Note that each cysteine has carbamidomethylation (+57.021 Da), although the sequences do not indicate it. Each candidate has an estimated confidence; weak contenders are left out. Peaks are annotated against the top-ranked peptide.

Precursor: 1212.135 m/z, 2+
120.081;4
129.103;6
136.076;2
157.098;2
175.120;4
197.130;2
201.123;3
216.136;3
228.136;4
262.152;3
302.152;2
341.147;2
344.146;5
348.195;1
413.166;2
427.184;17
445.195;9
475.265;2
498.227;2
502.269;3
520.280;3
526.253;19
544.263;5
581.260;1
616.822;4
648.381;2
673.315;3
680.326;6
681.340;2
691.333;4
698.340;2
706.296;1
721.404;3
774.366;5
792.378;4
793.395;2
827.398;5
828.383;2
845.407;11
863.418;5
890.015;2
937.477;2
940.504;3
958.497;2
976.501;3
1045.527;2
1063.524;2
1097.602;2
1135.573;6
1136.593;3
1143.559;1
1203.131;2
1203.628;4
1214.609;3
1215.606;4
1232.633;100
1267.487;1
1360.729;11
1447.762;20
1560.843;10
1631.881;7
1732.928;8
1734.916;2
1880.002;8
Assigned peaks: {"y1 +R": 175.120, "y2 +S": 262.152, "y4 +NV": 475.265, "y6 +FV": 721.404, "y8 +SE": 937.477, "y10 +PT": 1135.573, "y11 +P": 1232.633, "y11^2": 616.822, "y12 +K": 1360.729, "y13 +S": 1447.762, "y14 +L": 1560.843, "y15 +A": 1631.881, "y16 +T": 1732.928, "y17 +F": 1880.002, "y17^2": 940.504, "b3 +DDI": 344.146, "b4 +T": 445.195, "b5 +V": 544.263, "b6 +F": 691.333, "b7 +T": 792.378, "b8 +A": 863.418, "b9 +L": 976.501, "y11-NH3": 1215.606, "b4-H2O": 427.184, "b5-H2O": 526.253, "b7-H2O": 774.366, "b8-H2O": 845.407, "b9-H2O": 958.497, "b10-H2O": 1045.527, "prec-H2O^2": 1203.131, "prec-NH3^2": 1203.628, "internal TV": 201.123, "internal SK": 216.136, "internal TVF": 348.195, "Imm-F": 120.081}
Peptide matches: {"DDITVFTALSKPPTSEFVNVSR": 0.99}
PTMs: none; Molecular formula: C108H171N27O36; Theoretical neutral mass: 2422.2380 Da; Observed mass: 2422.255 Da; Residues whose order the peaks leave open: D1-I3, P13-T14, S15-E16, F17-V18, N19-V20

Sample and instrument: The sample material stems from Arabidopsis thaliana. Recorded for this sample: strain: Col-0; genotype: wild type; material: seedlings (cotyledons); treatment: none (no lincomycin); time: 6 days after sowing; extract: soluble protein fraction. The digesting enzyme was trypsin. Tandem mass spectra were obtained on Q Exactive.